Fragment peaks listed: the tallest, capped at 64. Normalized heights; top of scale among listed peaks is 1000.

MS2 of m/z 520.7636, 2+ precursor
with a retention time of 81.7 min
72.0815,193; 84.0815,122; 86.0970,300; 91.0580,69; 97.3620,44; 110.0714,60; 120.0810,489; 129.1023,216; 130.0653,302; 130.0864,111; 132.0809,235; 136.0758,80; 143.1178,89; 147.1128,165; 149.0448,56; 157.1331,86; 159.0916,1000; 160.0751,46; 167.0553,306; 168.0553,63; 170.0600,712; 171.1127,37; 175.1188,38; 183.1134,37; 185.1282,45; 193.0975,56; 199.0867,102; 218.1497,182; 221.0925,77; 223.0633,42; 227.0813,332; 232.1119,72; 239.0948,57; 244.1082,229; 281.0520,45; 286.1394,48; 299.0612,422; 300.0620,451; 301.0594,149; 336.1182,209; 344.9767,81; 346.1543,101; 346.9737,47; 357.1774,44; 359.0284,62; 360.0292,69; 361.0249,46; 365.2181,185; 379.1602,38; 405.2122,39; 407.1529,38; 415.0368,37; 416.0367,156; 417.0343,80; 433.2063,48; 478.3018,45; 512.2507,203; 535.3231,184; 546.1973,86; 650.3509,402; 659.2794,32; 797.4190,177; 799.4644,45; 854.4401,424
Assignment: WGFN[+0.9840]GLFAK (secure, 99%)
Mass error: -0.1 ppm
Share of listed intensity explained: 48%
Source protein: Formamidase (Pden_3569, A1B7Z3)
Location: 103-111
Taxon: Paracoccus denitrificans
Observed mass: 1039.513 Da
Stretches of unproven order: none
Assigned peaks: 159.0916: Imm-W, 120.0810: Imm-F, 854.4401: y8, 650.3509: y6, 86.0970: Imm-L/I, 244.1082: b2, 129.1023: y1-H2O, 512.2507: precursor-NH3++, 365.2181: y3, 535.3231: y5, 218.1497: y2, 797.4190: y7, 147.1128: y1, 84.0815: Imm-K-NH3, 130.0864: y1-NH3, 143.1178: GL-CO internal, 546.1973: b5-NH3, 433.2063: FN[+0.9840]GL internal, 286.1394: N[+0.9840]GL internal, 478.3018: y4, 171.1127: GL internal, 659.2794: b6-NH3

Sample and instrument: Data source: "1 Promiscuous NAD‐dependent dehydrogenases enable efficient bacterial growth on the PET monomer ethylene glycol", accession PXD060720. The analysed material came from Paracoccus denitrificans SD1. The sample: material: cells. Protease: trypsin. Acquisition: HCD on Orbitrap Exploris 480.